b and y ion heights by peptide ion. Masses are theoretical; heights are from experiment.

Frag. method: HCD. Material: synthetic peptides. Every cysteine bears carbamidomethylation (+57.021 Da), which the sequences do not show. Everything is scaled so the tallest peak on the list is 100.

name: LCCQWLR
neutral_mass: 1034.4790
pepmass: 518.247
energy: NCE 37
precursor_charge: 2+
peak_mz: [175.119, 274.122, 288.203, 381.689, 461.705, 474.282, 602.341, 748.291, 762.372, 922.402]
rel_int: [33, 13, 16, 3, 5, 23, 30, 1, 100, 59]
label: ["y1", "b2", "y2", "y5^2+", "y6^2+", "y3", "y4", "b5", "y5", "y6"]

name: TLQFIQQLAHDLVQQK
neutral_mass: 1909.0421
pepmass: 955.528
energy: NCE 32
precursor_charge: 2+
peak_mz: [147.113, 215.139, 275.171, 343.198, 403.230, 490.266, 502.298, 603.350, 615.382, 648.341, 654.357, 704.883, 710.899, 730.409, 731.409, 754.417, 784.433, 848.462, 859.467, 867.468, 882.476, 905.005, 938.505, 972.551, 1043.588, 1051.589, 1179.648, 1180.647, 1295.674, 1307.707, 1408.758, 1420.791, 1507.827, 1567.859, 1635.885, 1695.918, 1763.944]
rel_int: [15, 32, 29, 100, 34, 74, 32, 24, 29, 11, 8, 2, 14, 34, 19, 2, 29, 24, 12, 55, 2, 5, 73, 9, 8, 44, 31, 18, 22, 51, 25, 40, 36, 27, 15, 4, 1]
label: ["y1", "b2", "y2", "b3", "y3", "b4", "y4", "b5", "y5", "b11^2+", "y11^2+", "b12^2+", "y12^2+", "y6", "b6", "b13^2+", "y13^2+", "y14^2+", "b7", "y7", "b15^2+", "y15^2+", "y8", "b8", "b9", "y9", "y10", "b10", "b11", "y11", "b12", "y12", "b13", "y13", "b14", "y14", "b15"]

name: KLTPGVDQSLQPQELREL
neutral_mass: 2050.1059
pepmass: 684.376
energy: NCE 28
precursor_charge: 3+
peak_mz: [132.102, 242.186, 343.234, 417.246, 420.235, 442.745, 463.751, 506.775, 520.293, 530.330, 584.322, 596.377, 659.372, 711.404, 787.431, 839.462, 854.947, 884.484, 895.992, 926.494, 1012.542, 1039.578, 1167.637]
rel_int: [1, 3, 16, 6, 2, 53, 8, 2, 3, 8, 6, 6, 8, 4, 6, 5, 7, 100, 2, 17, 11, 11, 8]
label: ["y1", "b2", "b3", "y3", "b8^2+", "y7^2+", "b9^2+", "y8^2+", "b10^2+", "y4", "b11^2+", "b6", "y5", "b7", "y6", "b8", "y15^2+", "y7", "b16^2+", "b9", "y8", "b10", "b11"]

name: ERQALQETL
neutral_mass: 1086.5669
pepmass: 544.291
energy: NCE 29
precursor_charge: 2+
peak_mz: [132.102, 233.150, 243.127, 286.151, 362.192, 363.698, 414.210, 428.220, 478.743, 485.247, 490.251, 598.331, 726.389, 855.432, 956.480]
rel_int: [49, 59, 3, 5, 8, 14, 7, 21, 27, 20, 5, 77, 82, 100, 31]
label: ["y1", "y2", "b4^2+", "b2", "y3", "b6^2+", "b3", "b7^2+", "b8^2+", "b4", "y4", "b5", "b6", "b7", "b8"]

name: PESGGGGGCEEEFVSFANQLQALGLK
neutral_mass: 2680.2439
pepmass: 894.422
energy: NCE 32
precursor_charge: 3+
peak_mz: [147.113, 227.103, 260.197, 314.135, 317.218, 428.178, 430.302, 485.199, 501.340, 599.242, 629.398, 742.482, 759.273, 870.541, 888.315, 984.584, 1017.358, 1055.621, 1146.400, 1202.689, 1289.721, 1293.469, 1388.790, 1392.537, 1479.569]
rel_int: [36, 15, 10, 12, 63, 7, 26, 8, 42, 8, 33, 42, 20, 16, 28, 75, 30, 61, 100, 26, 58, 38, 12, 14, 8]
label: ["y1", "b2", "y2", "b3", "y3", "b5", "y4", "b6", "y5", "b8", "y6", "y7", "b9", "y8", "b10", "y9", "b11", "y10", "b12", "y11", "y12", "b13", "y13", "b14", "b15"]

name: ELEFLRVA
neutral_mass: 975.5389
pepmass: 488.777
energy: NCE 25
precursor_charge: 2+
peak_mz: [189.123, 243.134, 303.192, 345.224, 367.713, 372.177, 424.255, 458.309, 519.245, 605.377, 734.420, 788.430, 847.504]
rel_int: [11, 26, 9, 62, 3, 8, 3, 72, 1, 100, 93, 3, 3]
label: ["y2", "b2", "y5^2+", "y3", "y6^2+", "b3", "y7^2+", "y4", "b4", "y5", "y6", "b6", "y7"]

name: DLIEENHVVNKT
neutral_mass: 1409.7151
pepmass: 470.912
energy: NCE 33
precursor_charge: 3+
peak_mz: [120.066, 229.118, 248.160, 342.202, 349.203, 362.203, 406.225, 461.272, 470.746, 471.245, 475.733, 535.267, 560.340, 591.809, 648.351, 697.399, 811.442, 940.485, 950.458, 1069.527]
rel_int: [29, 100, 40, 10, 7, 28, 12, 26, 32, 18, 15, 67, 17, 66, 2, 12, 8, 14, 6, 7]
label: ["y1", "b2", "y2", "b3", "y6^2+", "y3", "y7^2+", "y4", "y8^2+", "b4", "b8^2+", "y9^2+", "y5", "y10^2+", "y11^2+", "y6", "y7", "y8", "b8", "y9"]

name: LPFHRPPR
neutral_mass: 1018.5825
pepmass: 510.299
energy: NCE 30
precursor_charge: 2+
peak_mz: [175.119, 211.144, 272.172, 331.696, 358.213, 369.224, 405.230, 453.756, 495.271, 525.326, 651.373, 662.385, 809.453, 845.478, 906.506]
rel_int: [41, 13, 4, 23, 5, 57, 17, 100, 10, 3, 24, 13, 10, 3, 8]
label: ["y1", "b2", "y2", "y5^2+", "b3", "y3", "y6^2+", "y7^2+", "b4", "y4", "b5", "y5", "y6", "b7", "y7"]

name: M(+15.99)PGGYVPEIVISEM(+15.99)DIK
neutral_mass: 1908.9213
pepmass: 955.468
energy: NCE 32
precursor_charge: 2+
peak_mz: [147.113, 245.095, 260.197, 302.117, 359.138, 375.224, 522.202, 621.270, 645.336, 651.302, 738.334, 847.365, 851.418, 950.486, 960.450, 1059.518, 1063.570, 1192.613, 1289.666, 1388.734, 1551.797, 1608.819, 1665.840]
rel_int: [10, 32, 19, 12, 16, 4, 47, 46, 5, 8, 33, 2, 22, 16, 5, 5, 9, 4, 100, 11, 3, 4, 3]
label: ["y1", "b2", "y2", "b3", "b4", "y3", "b5", "b6", "y11^2+", "y5", "y6", "b8", "y7", "y8", "b9", "b10", "y9", "y10", "y11", "y12", "y13", "y14", "y15"]

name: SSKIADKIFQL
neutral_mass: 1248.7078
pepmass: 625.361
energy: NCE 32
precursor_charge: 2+
peak_mz: [132.102, 175.071, 260.160, 303.166, 407.229, 416.250, 422.250, 487.287, 495.785, 520.313, 538.329, 559.814, 581.845, 602.314, 648.408, 730.409, 763.435, 834.472, 843.493, 947.556, 990.562, 1075.651, 1118.620]
rel_int: [6, 11, 27, 38, 20, 68, 2, 20, 6, 4, 38, 18, 11, 19, 12, 16, 24, 100, 37, 55, 28, 8, 4]
label: ["y1", "b2", "y2", "b3", "y3", "b4", "b8^2+", "b5", "b9^2+", "y4", "y9^2+", "b10^2+", "y10^2+", "b6", "y5", "b7", "y6", "y7", "b8", "y8", "b9", "y9", "b10"]